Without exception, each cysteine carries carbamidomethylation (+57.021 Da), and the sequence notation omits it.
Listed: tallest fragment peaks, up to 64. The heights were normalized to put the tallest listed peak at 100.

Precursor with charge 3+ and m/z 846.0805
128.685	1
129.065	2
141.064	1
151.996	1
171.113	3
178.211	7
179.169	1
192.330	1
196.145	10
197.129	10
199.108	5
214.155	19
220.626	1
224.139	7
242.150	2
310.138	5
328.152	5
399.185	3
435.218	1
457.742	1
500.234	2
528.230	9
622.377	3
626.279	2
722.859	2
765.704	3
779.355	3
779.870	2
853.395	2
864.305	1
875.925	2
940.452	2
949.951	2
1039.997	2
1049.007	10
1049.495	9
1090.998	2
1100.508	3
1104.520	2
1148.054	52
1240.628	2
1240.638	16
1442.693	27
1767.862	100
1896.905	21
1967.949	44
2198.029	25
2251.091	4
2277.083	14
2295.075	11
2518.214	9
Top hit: QLPTEAEPIDSDSSAGSGATPPRPR
Probability: 0.90
Chemical formula: C105H170N32O41
Theoretical neutral mass: 2535.2201 Da
Precursor error: -0.2 ppm
Share of listed intensity explained: 84%
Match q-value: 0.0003
Taxon: Trichoplusia ni
Assignments: y18 1767.86; y23^2 1148.05; y20 1967.95; y15 1442.69; y22 2198.03; y19 1896.91; a2 214.16; y13 1240.64; y23-18 2277.08; y23 2295.08; y21^2 1049.01; PTEAE internal 528.23; b2-18 224.14; PTE internal 328.15; PTE-18 internal 310.14; PT internal 199.11; y16^2 779.36; y23^3 765.70; PT-28 internal 171.11; y5 622.38; PTEA internal 399.19; b2 242.15; y19-17^2 940.45; y18-17^2 875.93; y22-17^2 1091.00; y21-18^2 1040.00; AG internal 129.07

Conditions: Species listed for the study: Spodoptera frugiperda and Trichoplusia ni. Sample conditions: strain: High Five; material: cells; extract: tryptic peptides, high pH reversed-phase prefractionated; method: MaxQuant Andromeda peak list, HCD FTMS. enzyme=trypsin. Fragment peaks have been charge-reduced to 1+ wherever their charge could be determined.